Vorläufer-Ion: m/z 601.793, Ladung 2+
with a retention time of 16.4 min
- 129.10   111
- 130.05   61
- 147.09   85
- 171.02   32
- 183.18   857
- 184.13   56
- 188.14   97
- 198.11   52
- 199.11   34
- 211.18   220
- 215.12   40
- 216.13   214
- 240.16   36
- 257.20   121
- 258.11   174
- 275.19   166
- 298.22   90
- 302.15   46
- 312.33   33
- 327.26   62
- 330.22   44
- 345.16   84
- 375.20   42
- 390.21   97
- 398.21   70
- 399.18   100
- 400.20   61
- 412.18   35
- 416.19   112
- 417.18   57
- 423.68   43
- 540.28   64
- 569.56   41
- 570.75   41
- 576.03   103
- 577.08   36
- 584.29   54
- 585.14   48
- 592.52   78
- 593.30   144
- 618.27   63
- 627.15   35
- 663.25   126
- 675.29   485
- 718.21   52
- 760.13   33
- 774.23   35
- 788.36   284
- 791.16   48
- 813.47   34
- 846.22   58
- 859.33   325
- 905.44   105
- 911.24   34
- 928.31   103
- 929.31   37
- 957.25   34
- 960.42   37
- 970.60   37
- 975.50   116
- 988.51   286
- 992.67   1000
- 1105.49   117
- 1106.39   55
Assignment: PISNQSWDQK
ID confidence: 99%
Modified residues: none | Chemical formula: C52H79N15O18 | Monoisotopic mass: 1201.5728 Da | Share of listed intensity explained: 50% | Cleavages seen: 8 of 9 | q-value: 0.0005 | Protein: Serine/threonine-protein kinase N2 (PKN2, Q16513) | Protein's organism: Homo sapiens
Assignments:
129.10	y1-H2O
147.09	y1
183.18	a2
211.18	b2
257.20	y2-H2O
258.11	y2-NH3
275.19	y2
298.22	b3
390.21	y3
412.18	b4
540.28	b5
663.25	y5
813.47	b7
905.44	y7
928.31	b8
929.31	b8 M+1
975.50	y8-NH3
992.67	y8
1105.49	y9
1106.39	y9 M+1

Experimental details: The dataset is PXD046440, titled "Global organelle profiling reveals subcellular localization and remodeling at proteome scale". Species listed for the study: Homo sapiens and Human coronavirus OC43. Experimental condition: strain: HEK293; material: cells. Enzyme: trypsin. Instrument used: Orbitrap Fusion Lumos. Fragmentation used: HCD. Expect fragment mass errors of up to 0.5 m/z.